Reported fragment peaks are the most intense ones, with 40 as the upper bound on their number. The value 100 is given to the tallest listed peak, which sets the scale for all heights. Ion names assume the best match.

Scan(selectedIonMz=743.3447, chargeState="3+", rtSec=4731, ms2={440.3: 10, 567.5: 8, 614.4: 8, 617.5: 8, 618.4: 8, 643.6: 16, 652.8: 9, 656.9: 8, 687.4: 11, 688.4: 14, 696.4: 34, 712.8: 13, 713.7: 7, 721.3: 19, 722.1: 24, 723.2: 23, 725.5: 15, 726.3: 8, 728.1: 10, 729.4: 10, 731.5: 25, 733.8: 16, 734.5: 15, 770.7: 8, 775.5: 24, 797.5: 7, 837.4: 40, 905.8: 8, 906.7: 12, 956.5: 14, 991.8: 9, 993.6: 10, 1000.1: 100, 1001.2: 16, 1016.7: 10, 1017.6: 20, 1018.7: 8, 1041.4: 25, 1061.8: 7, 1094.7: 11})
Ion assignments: y5 617.5; y6 688.4; y7 775.5; y8 906.7; y9 993.6; y10 1094.7; y13^2+ 696.4; b6 837.4; b18^2+ 1041.4; y13-H2O^2+ 687.4; b11-H2O^2+ 652.8; b14-H2O^2+ 797.5
Candidate: [Carbamyl]-DHYSYKPAETSMSAEELVK
Estimated probability: 0.65
Next best: DHYSYK[Carbamyl]PAETSMSAEELVK, 0.25
Same sequence; the site is what is uncertain.
Protein: Uncharacterized protein YjoA (yjoA, O34334)

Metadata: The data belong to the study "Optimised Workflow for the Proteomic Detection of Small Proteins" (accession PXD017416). The sample was taken from Bacillus subtilis subsp. subtilis str. 168. Enzymatic digestion was performed using trypsin. The fragments were produced by CID. Fragments were measured at unit resolution, so match them within 0.5 m/z.